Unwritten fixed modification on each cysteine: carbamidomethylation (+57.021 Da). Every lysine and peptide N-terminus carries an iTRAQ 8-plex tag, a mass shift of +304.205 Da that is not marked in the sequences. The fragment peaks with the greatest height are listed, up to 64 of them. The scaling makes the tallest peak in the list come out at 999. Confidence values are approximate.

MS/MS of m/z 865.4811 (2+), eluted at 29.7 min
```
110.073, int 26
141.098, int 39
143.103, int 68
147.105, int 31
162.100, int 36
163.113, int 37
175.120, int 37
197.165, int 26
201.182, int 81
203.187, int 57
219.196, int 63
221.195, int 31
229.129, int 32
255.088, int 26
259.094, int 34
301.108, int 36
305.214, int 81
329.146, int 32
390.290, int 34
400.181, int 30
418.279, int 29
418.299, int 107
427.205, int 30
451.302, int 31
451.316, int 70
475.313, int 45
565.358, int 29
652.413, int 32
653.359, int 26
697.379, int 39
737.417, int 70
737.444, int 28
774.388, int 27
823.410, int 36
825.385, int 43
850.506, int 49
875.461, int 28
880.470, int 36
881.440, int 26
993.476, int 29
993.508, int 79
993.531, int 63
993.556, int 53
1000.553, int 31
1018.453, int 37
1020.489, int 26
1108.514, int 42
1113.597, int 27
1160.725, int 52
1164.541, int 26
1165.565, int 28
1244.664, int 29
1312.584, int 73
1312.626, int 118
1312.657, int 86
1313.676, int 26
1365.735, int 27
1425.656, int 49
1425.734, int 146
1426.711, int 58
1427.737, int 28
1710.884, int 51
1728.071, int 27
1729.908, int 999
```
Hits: {"IGFDIGGGSGTFAAR": "strong"}
Modifications: only the fixed ones | Calculated mass: 1728.9102 Da | Mass error: +21.6 ppm | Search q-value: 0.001
Identified fragments: 175.120 y1 | 823.410 y9 | 993.508 y11 | 1312.626 y14 | 418.299 b1 | 475.313 b2 | 737.417 b4 | 850.506 b5 | 229.129 y2-NH3 | 305.214 intact tag

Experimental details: This one is from Arachis hypogaea. Sample details: run type: fraction series; material: shell; extract: high-pH reversed-phase peptide fraction; itraq channels: mixed treatment conditions. The protease used was trypsin. Acquisition instrument: TripleTOF 5600.